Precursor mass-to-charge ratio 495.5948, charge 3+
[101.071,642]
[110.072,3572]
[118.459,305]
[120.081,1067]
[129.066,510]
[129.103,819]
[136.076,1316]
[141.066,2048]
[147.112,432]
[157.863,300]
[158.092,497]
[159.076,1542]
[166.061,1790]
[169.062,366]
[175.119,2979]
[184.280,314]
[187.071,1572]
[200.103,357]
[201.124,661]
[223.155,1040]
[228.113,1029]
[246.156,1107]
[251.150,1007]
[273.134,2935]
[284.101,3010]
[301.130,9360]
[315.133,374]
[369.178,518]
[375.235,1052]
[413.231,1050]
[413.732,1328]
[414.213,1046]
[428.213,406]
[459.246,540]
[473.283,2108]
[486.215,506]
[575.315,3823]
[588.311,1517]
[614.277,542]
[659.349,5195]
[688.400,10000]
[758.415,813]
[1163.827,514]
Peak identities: y1 +R (175.119), y2 +A (246.156), y4 +NI (473.283), y5 +D (588.311), y6 +A (659.349), y7 +V (758.415), b2 +AD (187.071), b5 +LDA (486.215), b6 +Q (614.277), y1-NH3 (158.092), b2-H2O (169.062), a2 (159.076), internal-LDAQ (428.213), immonium Q (101.071)
Proposed peptide: ADLDAQLVADNIAR, 99%
Modified residues: none
Monoisotopic mass: 1483.7631 Da
Backbone bonds with an ion: 9 of 13
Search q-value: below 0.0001
Residues the ladder does not order: A1-D2, L3-A5, N11-I12

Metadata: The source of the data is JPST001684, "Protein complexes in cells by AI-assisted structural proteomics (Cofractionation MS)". The biological material was derived from Bacillus subtilis subsp. subtilis str. 168. Digestion: trypsin. The peptides were measured on Q Exactive.